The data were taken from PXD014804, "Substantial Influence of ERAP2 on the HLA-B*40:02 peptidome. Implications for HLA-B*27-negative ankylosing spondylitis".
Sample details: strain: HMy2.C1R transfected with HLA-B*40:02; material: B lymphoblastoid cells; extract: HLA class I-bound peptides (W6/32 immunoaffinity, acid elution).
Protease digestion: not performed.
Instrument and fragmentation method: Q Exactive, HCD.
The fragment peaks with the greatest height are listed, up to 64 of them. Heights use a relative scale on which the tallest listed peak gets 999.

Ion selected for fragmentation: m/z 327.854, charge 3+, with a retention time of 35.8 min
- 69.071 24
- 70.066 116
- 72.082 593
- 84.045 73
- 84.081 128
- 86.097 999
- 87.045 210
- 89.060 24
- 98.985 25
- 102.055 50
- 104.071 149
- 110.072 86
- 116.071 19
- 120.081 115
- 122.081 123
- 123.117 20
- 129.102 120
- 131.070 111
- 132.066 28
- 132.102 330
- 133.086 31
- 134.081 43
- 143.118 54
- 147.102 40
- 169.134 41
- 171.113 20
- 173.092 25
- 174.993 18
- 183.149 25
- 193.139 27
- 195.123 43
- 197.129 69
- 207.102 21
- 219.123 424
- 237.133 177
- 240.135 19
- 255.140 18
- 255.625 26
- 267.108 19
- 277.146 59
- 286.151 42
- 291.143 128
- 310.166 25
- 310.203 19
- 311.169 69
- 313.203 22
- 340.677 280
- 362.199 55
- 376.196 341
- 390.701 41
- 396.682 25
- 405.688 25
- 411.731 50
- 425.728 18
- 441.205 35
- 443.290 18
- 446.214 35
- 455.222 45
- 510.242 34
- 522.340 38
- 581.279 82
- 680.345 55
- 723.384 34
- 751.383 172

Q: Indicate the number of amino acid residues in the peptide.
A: The peptide has 9 residues.

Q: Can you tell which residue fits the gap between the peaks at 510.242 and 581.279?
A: Observed difference: 71.037. Matching residue: alanine (A). Residue mass: 71.037.

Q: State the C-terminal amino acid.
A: Leucine or isoleucine, written L/I.

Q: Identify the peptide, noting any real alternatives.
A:
  SERHAVAVL 99%

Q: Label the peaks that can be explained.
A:
Imm-V: 72.082
Imm-E-H2O: 84.045
Imm-L/I: 86.097
Imm-E: 102.055
Imm-H: 110.072
y1: 132.102
int. AV-CO: 143.118
int. AV: 171.113
b4(2+): 255.625
int. ER: 286.151
b5(2+): 291.143
b6(2+): 340.677
b7(2+): 376.196
b8(2+): 425.728
b4: 510.242
b5: 581.279
b6: 680.345
b7: 751.383

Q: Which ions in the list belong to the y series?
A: y1.